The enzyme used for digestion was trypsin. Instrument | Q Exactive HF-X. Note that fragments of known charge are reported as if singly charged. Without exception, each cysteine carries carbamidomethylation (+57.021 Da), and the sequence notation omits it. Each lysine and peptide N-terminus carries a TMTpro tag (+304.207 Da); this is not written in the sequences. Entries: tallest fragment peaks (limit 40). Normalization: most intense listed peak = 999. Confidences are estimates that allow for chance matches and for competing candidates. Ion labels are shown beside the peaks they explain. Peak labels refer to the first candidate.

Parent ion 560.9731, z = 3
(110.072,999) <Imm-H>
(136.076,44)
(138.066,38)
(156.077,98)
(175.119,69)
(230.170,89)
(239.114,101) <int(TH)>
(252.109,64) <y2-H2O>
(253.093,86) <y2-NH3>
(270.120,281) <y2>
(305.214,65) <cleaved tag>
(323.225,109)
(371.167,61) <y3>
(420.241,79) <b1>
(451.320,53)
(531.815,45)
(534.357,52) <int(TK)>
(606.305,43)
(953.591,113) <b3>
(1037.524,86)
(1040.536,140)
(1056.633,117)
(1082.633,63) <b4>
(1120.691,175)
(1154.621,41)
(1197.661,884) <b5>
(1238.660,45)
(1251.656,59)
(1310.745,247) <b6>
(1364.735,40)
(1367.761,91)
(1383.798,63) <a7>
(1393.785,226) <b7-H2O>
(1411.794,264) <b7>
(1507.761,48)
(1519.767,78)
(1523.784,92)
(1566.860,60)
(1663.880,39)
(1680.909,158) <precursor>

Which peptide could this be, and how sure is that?
DTKEDITHN (confidence 99%)